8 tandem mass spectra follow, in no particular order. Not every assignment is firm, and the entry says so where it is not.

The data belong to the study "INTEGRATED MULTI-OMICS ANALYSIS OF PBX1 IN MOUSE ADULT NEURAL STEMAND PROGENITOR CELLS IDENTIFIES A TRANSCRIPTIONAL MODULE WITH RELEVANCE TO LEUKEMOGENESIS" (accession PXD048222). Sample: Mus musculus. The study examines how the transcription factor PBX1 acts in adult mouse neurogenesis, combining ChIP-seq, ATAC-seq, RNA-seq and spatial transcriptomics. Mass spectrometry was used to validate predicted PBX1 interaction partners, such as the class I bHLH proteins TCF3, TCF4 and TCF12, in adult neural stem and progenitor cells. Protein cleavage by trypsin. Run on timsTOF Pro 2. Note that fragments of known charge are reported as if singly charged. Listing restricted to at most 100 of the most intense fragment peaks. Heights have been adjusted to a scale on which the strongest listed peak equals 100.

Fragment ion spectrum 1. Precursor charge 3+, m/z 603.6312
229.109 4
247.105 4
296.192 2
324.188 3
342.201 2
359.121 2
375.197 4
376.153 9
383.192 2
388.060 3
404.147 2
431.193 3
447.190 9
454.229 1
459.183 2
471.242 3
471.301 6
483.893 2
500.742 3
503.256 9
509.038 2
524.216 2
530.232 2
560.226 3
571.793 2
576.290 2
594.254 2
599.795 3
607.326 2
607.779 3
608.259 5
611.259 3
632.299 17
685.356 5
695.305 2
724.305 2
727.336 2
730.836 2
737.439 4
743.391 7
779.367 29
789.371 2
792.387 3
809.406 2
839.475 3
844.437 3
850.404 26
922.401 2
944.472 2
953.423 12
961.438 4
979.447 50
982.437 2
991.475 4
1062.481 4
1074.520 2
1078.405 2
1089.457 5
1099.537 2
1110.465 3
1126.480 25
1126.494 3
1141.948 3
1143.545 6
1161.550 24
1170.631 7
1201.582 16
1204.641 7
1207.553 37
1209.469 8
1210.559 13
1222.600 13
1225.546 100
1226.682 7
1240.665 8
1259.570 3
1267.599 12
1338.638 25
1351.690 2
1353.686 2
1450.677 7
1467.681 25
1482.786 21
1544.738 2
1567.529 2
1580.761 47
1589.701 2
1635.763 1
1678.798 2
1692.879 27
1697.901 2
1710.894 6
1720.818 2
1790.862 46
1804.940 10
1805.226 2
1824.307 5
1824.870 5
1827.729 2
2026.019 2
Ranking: not identified

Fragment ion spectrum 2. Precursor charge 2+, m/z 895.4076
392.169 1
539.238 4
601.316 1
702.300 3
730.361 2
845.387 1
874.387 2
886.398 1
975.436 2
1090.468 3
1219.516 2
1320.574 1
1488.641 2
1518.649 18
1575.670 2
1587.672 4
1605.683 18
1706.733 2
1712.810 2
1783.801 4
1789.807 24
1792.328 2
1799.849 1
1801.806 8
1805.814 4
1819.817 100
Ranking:
* ITSVDTADTAT(-18.01)YYC(+57.02)AR, long shot, 15%
* ITSVDTAD(-18.01)TATYYC(+57.02)AR, long shot, 5%
* ITSVD(-18.01)TADTATYYC(+57.02)AR, long shot, 5%
Too few site-determining ions to place the modification firmly.
Ions assigned (first sequence): y7 = 886.40; y13 = 1488.64; y14 +S = 1575.67; prec = 1789.81

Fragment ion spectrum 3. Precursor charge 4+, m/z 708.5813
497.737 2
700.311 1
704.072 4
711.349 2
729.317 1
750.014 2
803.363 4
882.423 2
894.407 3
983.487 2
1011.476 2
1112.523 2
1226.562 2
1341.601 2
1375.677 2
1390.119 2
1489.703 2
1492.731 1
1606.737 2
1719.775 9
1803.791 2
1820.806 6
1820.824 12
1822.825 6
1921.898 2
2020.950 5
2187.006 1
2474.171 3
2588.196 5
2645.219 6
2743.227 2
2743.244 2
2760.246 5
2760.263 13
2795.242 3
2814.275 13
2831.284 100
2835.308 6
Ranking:
* AN(+0.98)GNARPETVTNDDEEALDEETKRR, likely, 75%
* ANGN(+0.98)ARPETVTNDDEEALDEETKRR, long shot, 10%
Too few site-determining ions to place the modification firmly.
Protein's organism: Mus musculus
Ions assigned (first sequence): y11 = 1375.68; y13^2 +DD = 803.36; y14 +N = 1719.78; y15 +T = 1820.82; y17 +TV = 2020.95; y21 = 2474.17; y22 +N = 2588.20; y23 +G = 2645.22; y23^3 = 882.42; y24 +N(+0.98) = 2760.26; b10 = 1011.48; b11 +T = 1112.52; b12 +N = 1226.56; b13 +D = 1341.60; y15-NH3 = 1803.79; y24-NH3 = 2743.24; b9-H2O = 894.41; b10-NH3^2 = 497.74; a10 = 983.49; prec-H2O^4 = 704.07; prec = 2831.28

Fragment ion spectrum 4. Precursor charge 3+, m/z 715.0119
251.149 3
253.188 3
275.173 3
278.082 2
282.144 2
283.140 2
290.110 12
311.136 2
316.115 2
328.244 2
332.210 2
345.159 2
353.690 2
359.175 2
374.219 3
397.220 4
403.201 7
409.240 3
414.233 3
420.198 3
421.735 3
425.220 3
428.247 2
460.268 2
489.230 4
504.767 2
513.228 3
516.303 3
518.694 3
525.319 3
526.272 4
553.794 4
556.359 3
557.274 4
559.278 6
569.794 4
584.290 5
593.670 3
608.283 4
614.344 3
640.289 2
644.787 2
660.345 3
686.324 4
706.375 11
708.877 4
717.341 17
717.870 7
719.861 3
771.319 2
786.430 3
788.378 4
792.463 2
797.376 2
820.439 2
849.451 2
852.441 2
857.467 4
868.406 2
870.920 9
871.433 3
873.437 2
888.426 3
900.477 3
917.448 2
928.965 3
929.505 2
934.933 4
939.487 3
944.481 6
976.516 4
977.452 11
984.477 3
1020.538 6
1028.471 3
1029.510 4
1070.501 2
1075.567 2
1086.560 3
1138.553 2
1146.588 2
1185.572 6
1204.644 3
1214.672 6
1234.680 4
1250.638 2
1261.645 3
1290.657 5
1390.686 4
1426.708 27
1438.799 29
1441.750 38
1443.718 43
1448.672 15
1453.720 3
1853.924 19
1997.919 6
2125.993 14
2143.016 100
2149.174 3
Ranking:
* AW(+31.99)LFQHLTHPYPSEEQK, very likely, 90%
Bond coverage: 8 of 16
Ions assigned: y2 +QK = 275.17; y6 = 717.34; y6^2 = 359.18; y8 +PY = 977.45; y8^2 = 489.23; y10^2 +TH = 608.28; y13^2 +QHL = 797.38; y14^2 +F = 870.92; y15 +L = 1853.92; b2 +AW(+31.99) = 290.11; b3 +L = 403.20; b8 = 1029.51; b11 +HPY = 1426.71; b15^2 = 934.93; y12-NH3 = 1448.67; y13-H2O^2 = 788.38; prec = 2143.02

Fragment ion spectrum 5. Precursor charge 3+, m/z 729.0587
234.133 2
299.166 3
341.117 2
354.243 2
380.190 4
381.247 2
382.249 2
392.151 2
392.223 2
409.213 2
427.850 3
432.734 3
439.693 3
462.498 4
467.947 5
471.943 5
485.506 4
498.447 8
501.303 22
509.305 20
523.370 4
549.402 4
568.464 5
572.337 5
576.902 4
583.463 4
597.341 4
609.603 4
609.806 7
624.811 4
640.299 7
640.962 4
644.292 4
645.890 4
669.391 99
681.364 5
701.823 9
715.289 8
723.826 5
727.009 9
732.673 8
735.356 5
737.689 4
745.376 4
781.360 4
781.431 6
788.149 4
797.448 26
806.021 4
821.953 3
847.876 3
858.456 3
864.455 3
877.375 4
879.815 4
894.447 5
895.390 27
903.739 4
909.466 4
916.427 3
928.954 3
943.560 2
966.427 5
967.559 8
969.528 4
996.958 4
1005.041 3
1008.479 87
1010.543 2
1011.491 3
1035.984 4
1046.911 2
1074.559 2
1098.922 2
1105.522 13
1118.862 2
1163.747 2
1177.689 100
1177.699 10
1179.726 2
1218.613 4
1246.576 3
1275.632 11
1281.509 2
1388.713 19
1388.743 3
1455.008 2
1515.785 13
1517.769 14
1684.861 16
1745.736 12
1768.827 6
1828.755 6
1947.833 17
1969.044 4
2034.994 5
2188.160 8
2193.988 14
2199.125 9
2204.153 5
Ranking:
* N(+0.98)GPHASSSGVLPLGLQPAPGLSK, very likely, 85%
Bond coverage: 9 of 22; Protein's organism: Mus musculus
Ions assigned: y5 = 501.30; y6 +A = 572.34; y7 +P = 669.39; y8 +Q = 797.45; y10 +GL = 967.56; y12 +PL = 1177.70; y13^2 +L = 645.89; b10 = 895.39; b11 +L = 1008.48; b12 +P = 1105.52; b13 +L = 1218.61; b13^2 = 609.81; b14 +G = 1275.63; b15 +L = 1388.71; b18 +QPA = 1684.86; b10-H2O = 877.38; int(LPLG) = 381.25; int(PLGLQ) = 509.31

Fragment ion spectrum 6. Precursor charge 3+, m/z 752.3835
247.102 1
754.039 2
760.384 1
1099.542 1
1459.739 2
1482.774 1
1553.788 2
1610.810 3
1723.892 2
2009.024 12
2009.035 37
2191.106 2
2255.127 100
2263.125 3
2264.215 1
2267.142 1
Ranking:
* VM(+15.99)PSTLGASPAKPNSAPSGPSSAK, very likely, 90%
Bond coverage: 6 of 23; Protein's organism: Mus musculus
Ions assigned: y12 = 1099.54; y16 = 1482.77; y17 +A = 1553.79; y18 +G = 1610.81; y19 +L = 1723.89; y22 +PST = 2009.04; prec = 2255.13

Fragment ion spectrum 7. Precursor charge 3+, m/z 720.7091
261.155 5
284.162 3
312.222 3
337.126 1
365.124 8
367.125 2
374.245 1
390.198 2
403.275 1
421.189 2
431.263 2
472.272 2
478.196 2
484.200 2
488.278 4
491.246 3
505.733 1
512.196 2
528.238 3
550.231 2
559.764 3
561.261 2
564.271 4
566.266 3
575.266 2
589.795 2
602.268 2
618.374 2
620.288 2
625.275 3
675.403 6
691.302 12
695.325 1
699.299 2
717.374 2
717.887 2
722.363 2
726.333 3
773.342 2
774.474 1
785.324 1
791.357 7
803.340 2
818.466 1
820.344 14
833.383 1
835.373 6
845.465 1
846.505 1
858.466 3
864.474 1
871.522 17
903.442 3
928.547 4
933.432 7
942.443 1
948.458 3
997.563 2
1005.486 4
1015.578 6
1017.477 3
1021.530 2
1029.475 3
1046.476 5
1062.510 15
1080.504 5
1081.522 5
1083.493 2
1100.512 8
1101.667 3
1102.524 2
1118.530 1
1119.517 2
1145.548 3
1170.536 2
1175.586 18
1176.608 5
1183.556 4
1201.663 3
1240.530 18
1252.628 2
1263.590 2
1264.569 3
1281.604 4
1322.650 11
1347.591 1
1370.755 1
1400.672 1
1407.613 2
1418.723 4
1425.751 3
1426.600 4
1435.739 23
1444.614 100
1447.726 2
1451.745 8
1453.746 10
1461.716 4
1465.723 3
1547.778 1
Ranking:
* DVVM(+15.99)TQTPASVSGPVGGTVTIK, toss-up, 40%
Ions assigned: y6 = 618.37; y7 +G = 675.40; y8 +V = 774.47; y9 +P = 871.52; y10 +G = 928.55; y11 +S = 1015.58; y13 +SV = 1201.66; b7 = 791.36; b10 +PAS = 1046.48; b11 +V = 1145.55; y11-H2O = 997.56; b7-H2O = 773.34; b14-CH4SO = 1322.65

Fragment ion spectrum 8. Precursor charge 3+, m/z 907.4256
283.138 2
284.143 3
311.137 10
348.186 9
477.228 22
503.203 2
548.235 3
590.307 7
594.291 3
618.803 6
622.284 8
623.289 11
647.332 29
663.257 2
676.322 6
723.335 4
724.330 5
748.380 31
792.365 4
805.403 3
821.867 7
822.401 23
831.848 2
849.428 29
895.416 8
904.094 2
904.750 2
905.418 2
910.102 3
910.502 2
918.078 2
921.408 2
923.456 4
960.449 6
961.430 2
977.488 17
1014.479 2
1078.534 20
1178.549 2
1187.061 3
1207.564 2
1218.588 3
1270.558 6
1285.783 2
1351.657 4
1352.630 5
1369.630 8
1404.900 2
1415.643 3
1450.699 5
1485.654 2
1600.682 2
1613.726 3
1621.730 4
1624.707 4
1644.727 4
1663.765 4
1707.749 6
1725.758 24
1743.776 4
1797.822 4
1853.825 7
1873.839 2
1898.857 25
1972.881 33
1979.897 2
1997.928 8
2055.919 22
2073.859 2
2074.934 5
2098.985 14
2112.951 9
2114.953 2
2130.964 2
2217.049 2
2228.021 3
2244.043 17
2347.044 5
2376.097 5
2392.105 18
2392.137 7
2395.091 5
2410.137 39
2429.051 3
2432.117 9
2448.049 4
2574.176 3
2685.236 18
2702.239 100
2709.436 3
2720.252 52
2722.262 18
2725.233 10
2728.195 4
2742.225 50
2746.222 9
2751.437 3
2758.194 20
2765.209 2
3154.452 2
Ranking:
* YFPDVTVTW(+31.99)EVDGTTQTTGIENSK, very likely, 90%
Bond coverage: 17 of 23
Ions assigned: y3 +NSK = 348.19; y4 +E = 477.23; y5 +I = 590.31; y6 +G = 647.33; y7 +T = 748.38; y8 +T = 849.43; y9 +Q = 977.49; y10 +T = 1078.53; y12^2 +GT = 618.80; y13 +D = 1351.66; y13^2 = 676.32; y14 +V = 1450.70; y16 +W(+31.99)E = 1797.82; y17 +T = 1898.86; y18 +V = 1997.93; y19 +T = 2098.99; y22 +PDV = 2410.14; b2 +YF = 311.14; b5 +PDV = 622.28; b6 +T = 723.34; b7 +V = 822.40; b8 +T = 923.46; b10 +W(+31.99)E = 1270.56; b11 +V = 1369.63; b15 = 1743.78; b17 +QT = 1972.88; b19 +TG = 2130.96; b20 +I = 2244.04; b23 +ENS = 2574.18; y9-NH3 = 960.45; y12-H2O = 1218.59; y18-H2O = 1979.90; y22-H2O = 2392.11; b14-H2O = 1624.71; b15-H2O = 1725.76; b16-H2O = 1853.83; b18-H2O = 2055.92; b19-H2O = 2112.95; a5 = 594.29; prec = 2720.25; int(VTW(+31.99)E) = 548.24